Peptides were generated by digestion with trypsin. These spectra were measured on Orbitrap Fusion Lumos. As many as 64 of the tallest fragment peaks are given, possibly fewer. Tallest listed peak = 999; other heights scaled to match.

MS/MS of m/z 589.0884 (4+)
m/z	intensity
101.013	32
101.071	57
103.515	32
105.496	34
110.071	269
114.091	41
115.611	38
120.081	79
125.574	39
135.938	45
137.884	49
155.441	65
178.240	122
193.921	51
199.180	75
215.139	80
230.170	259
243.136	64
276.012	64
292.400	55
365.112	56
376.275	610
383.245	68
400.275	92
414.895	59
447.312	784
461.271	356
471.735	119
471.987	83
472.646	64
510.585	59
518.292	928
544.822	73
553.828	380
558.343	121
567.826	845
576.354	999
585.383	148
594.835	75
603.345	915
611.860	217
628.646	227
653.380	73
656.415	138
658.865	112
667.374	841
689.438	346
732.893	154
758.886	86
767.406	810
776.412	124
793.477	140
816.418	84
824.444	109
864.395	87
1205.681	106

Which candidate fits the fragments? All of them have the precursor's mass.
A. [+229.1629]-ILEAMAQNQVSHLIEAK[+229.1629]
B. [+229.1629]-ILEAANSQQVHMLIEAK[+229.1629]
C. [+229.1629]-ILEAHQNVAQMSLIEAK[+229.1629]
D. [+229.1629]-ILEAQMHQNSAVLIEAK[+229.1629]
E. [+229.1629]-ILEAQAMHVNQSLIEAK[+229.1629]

C

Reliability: near certain, 99%
Fragment annotation:
- 101.07: imm Q
- 110.07: imm H
- 215.14: int(LE-CO)
- 230.17: tag ion
- 243.14: int(LE)
- 376.28: y1
- 447.31: y2
- 461.27: b6²⁺
- 518.29: b7²⁺
- 558.34: y3-H2O
- 567.83: b8²⁺
- 576.35: y3
- 585.38: b3
- 594.84: b9-NH3²⁺
- 603.35: b9²⁺
- 656.42: b4
- 658.87: b10-NH3²⁺
- 667.37: b10²⁺
- 689.44: y4
- 732.89: b11²⁺
- 767.41: b12-H2O²⁺
- 776.41: b12²⁺
- 793.48: b5
- 824.44: b13-NH3²⁺
- 1205.68: b9